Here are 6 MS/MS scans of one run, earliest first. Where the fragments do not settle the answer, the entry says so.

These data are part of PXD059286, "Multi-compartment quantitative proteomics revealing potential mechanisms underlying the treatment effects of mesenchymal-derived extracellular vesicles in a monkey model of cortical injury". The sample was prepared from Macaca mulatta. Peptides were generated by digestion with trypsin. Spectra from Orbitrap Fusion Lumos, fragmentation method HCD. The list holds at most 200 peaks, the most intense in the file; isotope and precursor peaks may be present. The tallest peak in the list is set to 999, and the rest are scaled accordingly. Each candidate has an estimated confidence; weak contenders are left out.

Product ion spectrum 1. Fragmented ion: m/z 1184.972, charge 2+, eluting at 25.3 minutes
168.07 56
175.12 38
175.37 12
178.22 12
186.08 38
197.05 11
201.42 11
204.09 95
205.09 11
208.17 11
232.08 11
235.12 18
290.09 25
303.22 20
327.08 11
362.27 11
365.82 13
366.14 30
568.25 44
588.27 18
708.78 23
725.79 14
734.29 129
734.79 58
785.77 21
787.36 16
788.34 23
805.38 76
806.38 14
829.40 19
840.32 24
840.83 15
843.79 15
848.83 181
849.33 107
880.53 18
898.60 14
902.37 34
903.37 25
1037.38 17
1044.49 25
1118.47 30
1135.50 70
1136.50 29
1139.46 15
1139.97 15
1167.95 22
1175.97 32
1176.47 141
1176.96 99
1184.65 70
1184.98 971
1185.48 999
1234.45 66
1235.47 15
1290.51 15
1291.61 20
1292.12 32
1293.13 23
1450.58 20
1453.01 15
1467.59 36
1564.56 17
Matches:
  LLC(cam)NGDNDC(cam)GDQSDEANC(cam)RR (0.90)
Annotation: 175.12 y1, 805.38 y6, 1135.50 y9, 1467.59 y12, 734.29 y12^2, 848.83 y14^2, 787.36 b7, 902.37 b8, 1234.45 b11, 1564.56 b14, 588.27 y4-NH3, 788.34 y6-NH3, 1118.47 y9-NH3, 1290.51 y11-NH3, 725.79 y12-NH3^2, 840.32 y14-NH3^2, 1175.97 precursor-H2O^2, 1176.47 precursor-NH3^2, 1184.98 precursor^2, 734.79 y12^2 13C, 806.38 y6 13C, 849.33 y14^2 13C, 903.37 b8 13C, 1136.50 y9 13C, 1176.96 precursor-NH3^2 13C, 1185.48 precursor^2 13C, 1235.47 b11 13C

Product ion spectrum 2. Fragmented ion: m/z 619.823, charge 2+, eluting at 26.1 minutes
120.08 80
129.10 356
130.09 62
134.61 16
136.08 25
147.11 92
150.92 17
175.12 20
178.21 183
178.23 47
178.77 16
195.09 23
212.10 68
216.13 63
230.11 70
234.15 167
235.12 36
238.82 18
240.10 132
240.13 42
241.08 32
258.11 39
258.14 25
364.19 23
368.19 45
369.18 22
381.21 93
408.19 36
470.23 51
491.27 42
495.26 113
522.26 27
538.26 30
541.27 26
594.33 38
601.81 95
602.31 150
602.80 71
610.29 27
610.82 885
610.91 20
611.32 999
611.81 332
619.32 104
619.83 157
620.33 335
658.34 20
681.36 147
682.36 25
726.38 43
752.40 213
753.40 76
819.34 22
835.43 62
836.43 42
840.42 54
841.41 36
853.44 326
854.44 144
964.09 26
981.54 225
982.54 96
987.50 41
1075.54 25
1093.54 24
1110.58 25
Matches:
  QEKTASVNFSK (0.99)
Annotation: 147.11 y1, 234.15 y2, 381.21 y3, 495.26 y4, 594.33 y5, 681.36 y6, 752.40 y7, 853.44 y8, 981.54 y9, 491.27 y9^2, 1110.58 y10, 258.11 b2, 129.10 y1-H2O, 130.09 y1-NH3, 216.13 y2-H2O, 364.19 y3-NH3, 835.43 y8-H2O, 240.10 b2-H2O, 241.08 b2-NH3, 368.19 b3-H2O, 369.18 b3-NH3, 470.23 b4-NH3, 541.27 b5-NH3, 726.38 b7-H2O, 840.42 b8-H2O, 841.41 b8-NH3, 987.50 b9-H2O, 538.26 b10-NH3^2, 230.11 a2, 610.82 precursor-H2O^2, 611.32 precursor-NH3^2, 619.83 precursor^2, 240.13 internal EK-H2O, 258.14 internal EK, 120.08 imm. F, 611.81 precursor-NH3^2 13C, 682.36 y6 13C, 753.40 y7 13C, 836.43 y8-H2O 13C, 854.44 y8 13C, 982.54 y9 13C

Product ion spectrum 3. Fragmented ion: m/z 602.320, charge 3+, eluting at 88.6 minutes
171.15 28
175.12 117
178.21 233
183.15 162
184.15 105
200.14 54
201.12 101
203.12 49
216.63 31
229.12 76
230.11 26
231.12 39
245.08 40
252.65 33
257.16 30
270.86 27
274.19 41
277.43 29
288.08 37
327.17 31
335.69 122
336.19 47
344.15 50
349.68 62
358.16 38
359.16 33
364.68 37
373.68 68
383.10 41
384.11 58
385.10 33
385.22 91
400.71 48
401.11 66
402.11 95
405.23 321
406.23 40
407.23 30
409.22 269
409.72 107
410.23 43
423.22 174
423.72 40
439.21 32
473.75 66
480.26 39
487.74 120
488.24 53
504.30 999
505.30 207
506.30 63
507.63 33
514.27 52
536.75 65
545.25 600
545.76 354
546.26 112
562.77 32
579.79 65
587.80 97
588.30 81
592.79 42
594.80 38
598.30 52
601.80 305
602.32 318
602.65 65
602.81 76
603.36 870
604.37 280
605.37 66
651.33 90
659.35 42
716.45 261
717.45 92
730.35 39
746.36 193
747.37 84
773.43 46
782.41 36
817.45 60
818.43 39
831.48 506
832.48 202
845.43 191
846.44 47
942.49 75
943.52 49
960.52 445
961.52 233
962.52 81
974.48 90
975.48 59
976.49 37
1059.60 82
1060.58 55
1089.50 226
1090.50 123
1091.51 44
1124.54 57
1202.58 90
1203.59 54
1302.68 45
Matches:
  NKRDTMVEDLVVMVR (0.99)
Annotation: 175.12 y1, 274.19 y2, 405.23 y3, 203.12 y3^2, 504.30 y4, 252.65 y4^2, 716.45 y6, 831.48 y7, 960.52 y8, 1059.60 y9, 514.27 b4, 746.36 b6, 373.68 b6^2, 845.43 b7, 423.22 b7^2, 974.48 b8, 487.74 b8^2, 1089.50 b9, 545.25 b9^2, 1202.58 b10, 651.33 b11^2, 257.16 y2-NH3, 598.30 b5-NH3, 364.68 b6-H2O^2, 592.79 b10-H2O^2, 602.32 precursor^3, 201.12 internal VE-CO, 229.12 internal VE, 231.12 internal MV, 245.08 internal ED, 344.15 internal VED, 358.16 internal EDL, 406.23 y3 13C, 423.72 b7^2 13C, 488.24 b8^2 13C, 505.30 y4 13C, 545.76 b9^2 13C, 546.26 b9^2 13C2, 717.45 y6 13C, 747.37 b6 13C, 832.48 y7 13C, 846.44 b7 13C, 961.52 y8 13C, 962.52 y8 13C2, 975.48 b8 13C, 1090.50 b9 13C, 1203.59 b10 13C

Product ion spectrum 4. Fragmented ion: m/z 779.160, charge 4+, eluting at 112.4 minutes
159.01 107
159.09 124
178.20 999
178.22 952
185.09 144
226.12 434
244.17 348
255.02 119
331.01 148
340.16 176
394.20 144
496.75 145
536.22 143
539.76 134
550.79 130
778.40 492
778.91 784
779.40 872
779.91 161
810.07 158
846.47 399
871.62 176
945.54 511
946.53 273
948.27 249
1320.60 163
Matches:
  MATTMIQSKVVNNSPQPQNVVFDVQIPK (0.60)
  something unlisted (0.40)
Annotation: 244.17 y2, 846.47 y7, 945.54 y8, 536.22 b5, 496.75 b9^2, 340.16 internal PQN, 946.53 y8 13C

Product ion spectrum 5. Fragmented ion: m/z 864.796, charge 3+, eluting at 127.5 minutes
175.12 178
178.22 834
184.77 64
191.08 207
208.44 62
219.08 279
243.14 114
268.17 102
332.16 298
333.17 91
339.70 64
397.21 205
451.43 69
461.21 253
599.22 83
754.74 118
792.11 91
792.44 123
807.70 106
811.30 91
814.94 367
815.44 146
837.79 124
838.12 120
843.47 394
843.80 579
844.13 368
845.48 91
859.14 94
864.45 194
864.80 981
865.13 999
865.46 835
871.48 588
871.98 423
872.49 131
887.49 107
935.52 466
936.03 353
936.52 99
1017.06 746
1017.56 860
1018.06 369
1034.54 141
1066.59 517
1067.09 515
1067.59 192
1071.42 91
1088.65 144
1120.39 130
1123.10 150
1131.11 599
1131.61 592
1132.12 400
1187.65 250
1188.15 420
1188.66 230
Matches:
  M(ox)ALEVYKLSLEIEQLELQRDR (0.90)
Annotation: 175.12 y1, 814.94 y13^2, 871.48 y14^2, 935.52 y15^2, 1017.06 y16^2, 1066.59 y17^2, 1131.11 y18^2, 1187.65 y19^2, 792.11 y19^3, 219.08 b2, 332.16 b3, 461.21 b4, 397.21 b4-CH4SO, 191.08 a2, 843.47 precursor-CH4SO^3, 864.80 precursor^3, 243.14 internal LE, 333.17 b3 13C, 792.44 y19^3 13C, 815.44 y13^2 13C, 843.80 precursor-CH4SO^3 13C, 844.13 precursor-CH4SO^3 13C2, 865.13 precursor^3 13C, 865.46 precursor^3 13C2, 871.98 y14^2 13C, 872.49 y14^2 13C2, 936.03 y15^2 13C, 1017.56 y16^2 13C, 1018.06 y16^2 13C2, 1067.09 y17^2 13C, 1067.59 y17^2 13C2, 1131.61 y18^2 13C, 1132.12 y18^2 13C2, 1188.15 y19^2 13C, 1188.66 y19^2 13C2

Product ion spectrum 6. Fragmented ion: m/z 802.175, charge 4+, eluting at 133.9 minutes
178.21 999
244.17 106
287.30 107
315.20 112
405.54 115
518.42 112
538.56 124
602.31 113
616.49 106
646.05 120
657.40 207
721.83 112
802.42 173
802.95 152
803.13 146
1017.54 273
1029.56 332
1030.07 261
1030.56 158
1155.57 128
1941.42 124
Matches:
  KLFVTNGEQMPFSEVKALC(cam)AGLQATVAAPK (0.60)
  something unlisted (0.40)
Annotation: 244.17 y2, 315.20 y3, 657.40 y7, 1029.56 y20^2, 1017.54 b9, 1030.07 y20^2 13C, 1030.56 y20^2 13C2